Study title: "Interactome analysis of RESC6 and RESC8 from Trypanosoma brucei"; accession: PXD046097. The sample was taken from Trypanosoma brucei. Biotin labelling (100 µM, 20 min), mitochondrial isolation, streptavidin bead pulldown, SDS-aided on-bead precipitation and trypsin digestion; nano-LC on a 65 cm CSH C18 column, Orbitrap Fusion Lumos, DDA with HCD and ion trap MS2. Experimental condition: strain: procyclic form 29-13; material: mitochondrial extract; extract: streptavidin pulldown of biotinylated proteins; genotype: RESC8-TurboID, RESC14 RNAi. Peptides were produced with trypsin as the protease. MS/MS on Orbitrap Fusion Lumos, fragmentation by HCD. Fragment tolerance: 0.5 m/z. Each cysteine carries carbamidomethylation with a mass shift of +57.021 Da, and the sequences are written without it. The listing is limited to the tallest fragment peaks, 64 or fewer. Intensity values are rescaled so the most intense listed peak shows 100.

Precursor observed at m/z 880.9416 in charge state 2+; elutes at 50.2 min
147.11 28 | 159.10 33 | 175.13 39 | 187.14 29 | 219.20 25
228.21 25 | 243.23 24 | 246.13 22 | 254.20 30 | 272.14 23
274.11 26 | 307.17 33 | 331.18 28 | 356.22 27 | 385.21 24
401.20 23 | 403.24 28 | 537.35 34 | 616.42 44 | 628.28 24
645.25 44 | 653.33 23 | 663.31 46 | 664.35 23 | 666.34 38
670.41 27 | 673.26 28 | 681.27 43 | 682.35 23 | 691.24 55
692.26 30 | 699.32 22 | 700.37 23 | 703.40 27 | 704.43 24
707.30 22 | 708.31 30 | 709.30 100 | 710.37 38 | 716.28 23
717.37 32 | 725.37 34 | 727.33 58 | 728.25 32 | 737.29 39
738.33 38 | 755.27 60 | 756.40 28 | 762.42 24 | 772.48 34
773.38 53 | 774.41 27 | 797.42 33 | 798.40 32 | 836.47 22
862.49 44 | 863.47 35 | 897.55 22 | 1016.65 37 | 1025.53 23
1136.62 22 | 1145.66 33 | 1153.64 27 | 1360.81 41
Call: GTIESQEDEGVTNLLR (confidence 99%)
Mods: none | Molecular formula: C72H121N21O30 | Monoisotopic mass: 1759.8588 Da | Protein match: Uncharacterized protein (Tb07.5F10.50, Q57UR7) | Measured neutral mass: 1759.869 Da | Residues the ladder does not order: G1-T2, S5-Q6, D8-E9, G10-L15
Annotated peaks:
147.11 28 (unknown) | 159.10 33 (b2) | 175.13 39 (y1) | 187.14 29 (unknown) | 219.20 25 (unknown)
228.21 25 (unknown) | 243.23 24 (unknown) | 246.13 22 (unknown) | 254.20 30 (b3-H2O) | 272.14 23 (b3)
274.11 26 (unknown) | 307.17 33 (unknown) | 331.18 28 (unknown) | 356.22 27 (unknown) | 385.21 24 (unknown)
401.20 23 (b4) | 403.24 28 (unknown) | 537.35 34 (unknown) | 616.42 44 (y5 or b6) | 628.28 24 (unknown)
645.25 44 (unknown) | 653.33 23 (unknown) | 663.31 46 (unknown) | 664.35 23 (unknown) | 666.34 38 (unknown)
670.41 27 (unknown) | 673.26 28 (unknown) | 681.27 43 (y12++) | 682.35 23 (unknown) | 691.24 55 (unknown)
692.26 30 (unknown) | 699.32 22 (unknown) | 700.37 23 (unknown) | 703.40 27 (unknown) | 704.43 24 (unknown)
707.30 22 (unknown) | 708.31 30 (unknown) | 709.30 100 (unknown) | 710.37 38 (unknown) | 716.28 23 (unknown)
717.37 32 (unknown) | 725.37 34 (unknown) | 727.33 58 (b7-H2O) | 728.25 32 (b7-H2O M+1) | 737.29 39 (unknown)
738.33 38 (unknown) | 755.27 60 (unknown) | 756.40 28 (unknown) | 762.42 24 (unknown) | 772.48 34 (y7)
773.38 53 (unknown) | 774.41 27 (unknown) | 797.42 33 (unknown) | 798.40 32 (unknown) | 836.47 22 (unknown)
862.49 44 (unknown) | 863.47 35 (unknown) | 897.55 22 (unknown) | 1016.65 37 (y9) | 1025.53 23 (unknown)
1136.62 22 (unknown) | 1145.66 33 (y10) | 1153.64 27 (unknown) | 1360.81 41 (y12)